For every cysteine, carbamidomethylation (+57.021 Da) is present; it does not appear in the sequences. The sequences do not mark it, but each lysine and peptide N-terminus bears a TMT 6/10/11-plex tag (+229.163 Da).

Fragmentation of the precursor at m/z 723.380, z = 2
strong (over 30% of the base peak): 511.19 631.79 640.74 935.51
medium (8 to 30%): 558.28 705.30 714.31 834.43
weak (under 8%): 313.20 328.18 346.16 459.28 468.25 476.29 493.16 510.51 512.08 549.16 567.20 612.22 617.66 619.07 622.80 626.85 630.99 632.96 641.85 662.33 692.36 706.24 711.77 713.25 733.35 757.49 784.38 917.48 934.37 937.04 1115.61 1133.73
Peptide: FVGEATTPTFF (prob. 0.99)
Theoretical neutral mass: 1444.7441 Da; Matched intensity: 57%; From protein: Cytoplasmic protein (PAPYR_130, A0ABQ8UXS9); Protein positions: 143-153; Residues whose order the peaks leave open: F1-V2, G3-E4, P8-T9
Fragment annotation: 313.20 y2, 511.19 y4, 612.22 y5, 713.25 y6, 476.29 b2, 662.33 b4, 733.35 b5, 834.43 b6, 935.51 b7, 1133.73 b9, 493.16 y4-H2O, 459.28 b2-NH3, 917.48 b7-H2O, 1115.61 b9-H2O, 705.30 a5, 714.31 p-H2O++, 512.08 y4 13C

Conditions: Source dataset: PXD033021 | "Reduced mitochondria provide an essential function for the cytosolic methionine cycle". Sample species: Paratrimastix pyriformis. Recorded for this sample: material: cells; tmt channels: differential centrifugation subcellular fractions (LOPIT). Protein cleavage by trypsin. Instrument used: Orbitrap Fusion. Fragmentation used: CID. Fragment masses are of low resolution, good to about 0.5 m/z.